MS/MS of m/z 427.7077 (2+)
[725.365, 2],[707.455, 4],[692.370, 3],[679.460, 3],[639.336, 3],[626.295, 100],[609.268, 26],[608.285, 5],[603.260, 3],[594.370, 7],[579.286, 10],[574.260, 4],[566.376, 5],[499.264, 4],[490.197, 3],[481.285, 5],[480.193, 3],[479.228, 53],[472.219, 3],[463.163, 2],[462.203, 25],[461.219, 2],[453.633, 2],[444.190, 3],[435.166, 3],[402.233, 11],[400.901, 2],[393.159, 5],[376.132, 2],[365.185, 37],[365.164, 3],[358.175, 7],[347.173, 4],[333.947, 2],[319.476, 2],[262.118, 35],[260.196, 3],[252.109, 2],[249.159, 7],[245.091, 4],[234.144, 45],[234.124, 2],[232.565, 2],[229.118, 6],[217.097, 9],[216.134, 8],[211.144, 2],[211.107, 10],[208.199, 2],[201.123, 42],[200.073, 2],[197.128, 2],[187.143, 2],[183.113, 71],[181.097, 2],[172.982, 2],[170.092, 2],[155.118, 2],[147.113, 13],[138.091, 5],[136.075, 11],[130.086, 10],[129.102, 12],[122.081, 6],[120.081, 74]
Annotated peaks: [(147.113, "y1"), (234.144, "y2"), (365.185, "y3"), (479.228, "y4"), (626.295, "y5"), (725.365, "y6"), (229.118, "b2"), (129.102, "y1-H2O"), (130.086, "y1-NH3"), (216.134, "y2-H2O"), (347.173, "y3-H2O"), (461.219, "y4-H2O"), (462.203, "y4-NH3"), (608.285, "y5-H2O"), (609.268, "y5-NH3"), (211.107, "b2-H2O"), (358.175, "b3-H2O"), (472.219, "b4-H2O"), (603.260, "b5-H2O"), (201.123, "a2"), (234.124, "int. FN-CO"), (262.118, "int. FN"), (393.159, "int. FNM"), (480.193, "int. FNMS"), (120.081, "imm. F")]
ID: EVFNMSK
Chance of being right: 99%
Other contenders: n/a
Modifications: none
Calculated monoisotopic mass: 853.4004 Da
Mass error: +0.5 ppm
Explained intensity: 71%
Bonds covered: 6 of 6
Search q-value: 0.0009
Protein match: Conserved virulence factor B (cvfB, Q99U93)
Species: Staphylococcus aureus
Stretches of unproven order: none

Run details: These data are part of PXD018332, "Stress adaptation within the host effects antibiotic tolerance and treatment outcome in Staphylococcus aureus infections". Taxonomy: Staphylococcus aureus. Insoluble protein fraction digested with trypsin by microwave-assisted digestion (60°C, 30 min), dried, dissolved in 0.1% formic acid; nanoAcquity UPLC coupled to Q Exactive, HCD fragmentation. Recorded for this sample: extract: insoluble protein fraction, trypsin digest. Proteolysis: trypsin. Source instrument: Q Exactive.